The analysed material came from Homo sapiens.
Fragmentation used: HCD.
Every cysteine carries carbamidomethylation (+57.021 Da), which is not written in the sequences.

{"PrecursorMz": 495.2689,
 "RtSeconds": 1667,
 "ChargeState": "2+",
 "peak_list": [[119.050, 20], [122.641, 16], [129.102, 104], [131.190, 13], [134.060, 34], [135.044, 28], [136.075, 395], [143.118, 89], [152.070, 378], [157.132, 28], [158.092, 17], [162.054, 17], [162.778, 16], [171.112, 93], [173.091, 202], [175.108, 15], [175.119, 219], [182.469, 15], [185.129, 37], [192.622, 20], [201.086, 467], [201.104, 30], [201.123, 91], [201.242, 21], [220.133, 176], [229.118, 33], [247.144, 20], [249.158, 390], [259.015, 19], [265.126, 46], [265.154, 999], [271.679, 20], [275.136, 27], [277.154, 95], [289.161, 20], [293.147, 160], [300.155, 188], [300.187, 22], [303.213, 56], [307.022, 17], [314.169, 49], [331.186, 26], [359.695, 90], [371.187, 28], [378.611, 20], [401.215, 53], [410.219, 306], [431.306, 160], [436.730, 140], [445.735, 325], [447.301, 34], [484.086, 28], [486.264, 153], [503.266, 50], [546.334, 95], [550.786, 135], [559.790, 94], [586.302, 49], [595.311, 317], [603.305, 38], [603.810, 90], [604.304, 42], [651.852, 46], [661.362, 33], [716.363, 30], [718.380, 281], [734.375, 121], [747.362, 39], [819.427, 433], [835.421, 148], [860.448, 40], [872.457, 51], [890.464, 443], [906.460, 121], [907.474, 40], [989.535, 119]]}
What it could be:
#1 VATGDDKKR, probability 0.99
Formula: C40H72N14O15 | Error: -7.0 ppm | Share of listed intensity explained: 49% | Protein match: 14-3-3 protein sigma (SFN, P31947) | Taxon: Homo sapiens
Fragment matches: a2 (143.12), y1-17 (158.09), b2 (171.11), int(AT) (173.09), y1 (175.12), y4-17(2+) (265.15), y2 (303.21), y5(2+) (331.19), y6(2+) (359.70), y7-18(2+) (401.22), y7(2+) (410.22), y3 (431.31), y8-18(2+) (436.73), y8(2+) (445.74), parent-18(2+) (486.26), y4 (546.33), y5 (661.36), y6 (718.38), y7 (819.43), y8-18 (872.46), y8 (890.46), parent (989.54)